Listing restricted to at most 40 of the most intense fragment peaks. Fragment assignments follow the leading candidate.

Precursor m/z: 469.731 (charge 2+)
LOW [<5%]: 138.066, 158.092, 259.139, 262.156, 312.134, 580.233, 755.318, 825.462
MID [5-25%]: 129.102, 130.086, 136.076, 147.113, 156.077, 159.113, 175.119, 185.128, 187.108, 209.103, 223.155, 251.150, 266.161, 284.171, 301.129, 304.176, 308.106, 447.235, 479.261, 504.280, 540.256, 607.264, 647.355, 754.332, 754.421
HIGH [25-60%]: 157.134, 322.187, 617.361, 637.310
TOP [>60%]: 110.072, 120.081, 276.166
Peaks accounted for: y1 at 147.113 | y2 at 284.171 | y3 at 447.235 | y4 at 607.264 | y5 at 754.332 | b2 at 185.128 | y1-H2O at 129.102 | y1-NH3 at 130.086 | y2-H2O at 266.161 | a2 at 157.134 | imm H at 110.072 | imm F at 120.081 | imm Y at 136.076
Interpretation: ALFC[+57.0215]YHK [fairly confident, 90%]
PTMs: carbamidomethylation on C4
Matched intensity: 42%
Observed mass: 937.447 Da
Cleavage: one end was not made by the enzyme
Residues whose order the peaks leave open: A1-L2

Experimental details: Organisms in this study: Spodoptera frugiperda and Trichoplusia ni. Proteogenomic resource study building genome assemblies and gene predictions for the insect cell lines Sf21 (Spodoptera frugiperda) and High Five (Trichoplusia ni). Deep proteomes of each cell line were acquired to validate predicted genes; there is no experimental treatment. The protease used was trypsin. Fragment peaks have been charge-reduced to 1+ wherever their charge could be determined.